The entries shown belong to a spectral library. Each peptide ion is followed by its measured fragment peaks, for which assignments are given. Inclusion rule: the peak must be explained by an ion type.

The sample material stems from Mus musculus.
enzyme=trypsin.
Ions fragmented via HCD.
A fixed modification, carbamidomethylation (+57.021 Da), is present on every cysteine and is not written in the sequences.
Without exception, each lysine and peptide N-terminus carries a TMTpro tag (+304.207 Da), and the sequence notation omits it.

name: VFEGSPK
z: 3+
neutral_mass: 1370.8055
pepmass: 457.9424
m_z: [120.081, 145.061, 169.061, 187.071, 249.123, 274.690, 277.119, 305.214, 309.201, 318.206, 334.139, 337.712, 376.288, 404.283, 451.320, 451.939, 523.357, 548.373, 551.352, 635.404, 652.400, 674.416, 680.395, 692.427, 709.423, 737.416, 796.453, 806.437, 824.448]
intensity: [31, 4, 2, 1, 2, 100, 7, 10, 1, 2, 1, 7, 12, 58, 72, 2, 4, 81, 50, 2, 5, 5, 28, 4, 1, 54, 14, 7, 21]
annotation: ["F immonium", "int. GS", "int. EG-H2O", "int. EG", "int. FE-CO", "y2++", "int. FE", "cleaved tag", "y3-H2O++", "y3++", "int. FEG", "y4-H2O++", "a1", "b1", "y1", "prec-H2O+++", "a2", "y2", "b2", "y3", "a3", "y4-H2O", "b3", "y4", "a4", "b4", "a5", "b5-H2O", "b5"]
Conf.: 0.99

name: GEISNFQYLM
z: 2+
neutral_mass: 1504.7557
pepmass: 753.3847
m_z: [120.081, 136.076, 150.058, 184.072, 202.082, 234.124, 249.160, 262.119, 263.143, 264.135, 276.134, 277.155, 292.129, 349.151, 362.236, 390.178, 405.213, 463.284, 491.279, 576.368, 586.352, 604.363, 663.400, 673.384, 691.395, 777.443, 787.427, 788.411, 805.438, 924.512, 934.496, 952.506, 1052.568, 1063.539, 1080.565, 1215.634, 1243.630]
intensity: [79, 47, 7, 2, 5, 4, 17, 4, 10, 4, 15, 7, 4, 6, 3, 2, 2, 2, 32, 5, 4, 46, 1, 12, 26, 4, 9, 2, 100, 10, 2, 37, 6, 4, 48, 3, 10]
annotation: ["F immonium", "Y immonium", "y1", "int. SN-H2O", "int. SN", "int. NF-CO", "int. YL-CO", "int. NF", "y2", "int. QY-CO", "int. FQ", "int. YL", "int. QY", "int. SNF", "b1", "int. NFQ", "int. QYL", "a2", "b2", "a3", "b3-H2O", "b3", "a4", "b4-H2O", "b4", "a5", "b5-H2O", "b5-NH3", "b5", "a6", "b6-H2O", "b6", "a7", "b7-NH3", "b7", "a8", "b8"]
Conf.: 0.99

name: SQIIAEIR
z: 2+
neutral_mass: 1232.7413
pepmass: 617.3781
m_z: [158.092, 175.119, 271.177, 288.203, 305.214, 314.171, 392.246, 471.257, 488.283, 520.305, 601.367, 605.395, 608.373, 608.867, 633.389, 714.449, 746.473, 817.510, 842.510, 918.560, 946.553, 1059.642]
intensity: [8, 45, 12, 100, 8, 3, 9, 4, 5, 18, 5, 6, 7, 4, 38, 7, 28, 27, 9, 6, 78, 9]
annotation: ["y1-NH3", "y1", "y2-NH3", "y2", "cleaved tag", "int. IAE", "b1", "y4-NH3", "y4", "b2", "y5", "a3", "prec-H2O++", "prec-NH3++", "b3", "y6", "b4", "b5", "y7", "a6", "b6", "b7"]
Conf.: 0.99

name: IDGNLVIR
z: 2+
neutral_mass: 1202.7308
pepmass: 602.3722
m_z: [158.093, 172.072, 175.119, 185.165, 213.160, 271.177, 285.156, 287.099, 288.203, 305.215, 370.246, 384.225, 387.272, 390.304, 400.183, 418.299, 500.355, 533.326, 590.347, 593.367, 593.859, 597.371, 671.420, 676.399, 704.390, 769.423, 786.447, 789.481, 817.475, 888.552, 916.543, 1029.631]
intensity: [5, 2, 53, 2, 2, 12, 3, 3, 5, 5, 4, 2, 3, 4, 2, 12, 3, 30, 2, 8, 5, 3, 100, 2, 35, 3, 19, 5, 38, 3, 34, 14]
annotation: ["y1-NH3", "int. GN", "y1", "int. LV-CO", "int. LV", "y2-NH3", "int. GNL", "int. DGN", "y2", "cleaved tag", "y3-NH3", "int. GNLV", "y3", "a1", "int. DGNL", "b1", "y4", "b2", "b3", "prec-H2O++", "prec-NH3++", "y5-NH3", "y6", "a4", "b4", "y7-NH3", "y7", "a5", "b5", "a6", "b6", "b7"]
Conf.: 0.99

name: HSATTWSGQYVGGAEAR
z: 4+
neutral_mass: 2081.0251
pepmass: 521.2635
m_z: [136.076, 158.092, 159.092, 175.119, 186.088, 246.156, 272.125, 305.215, 392.719, 485.758, 503.257, 529.272, 538.279, 538.782, 560.279, 630.819, 659.347, 701.393, 802.440, 822.411]
intensity: [100, 8, 9, 22, 9, 13, 10, 8, 8, 8, 14, 8, 6, 8, 97, 29, 21, 8, 7, 10]
annotation: ["Y immonium", "y1-NH3", "W immonium", "y1", "int. GGA", "y2", "int. AEA", "cleaved tag", "b5-H2O++", "b6-H2O++", "y5", "b7-H2O++", "b7++", "b7++ M+1", "y6", "b9++", "y7", "b4", "b5", "y8"]
Conf.: 0.98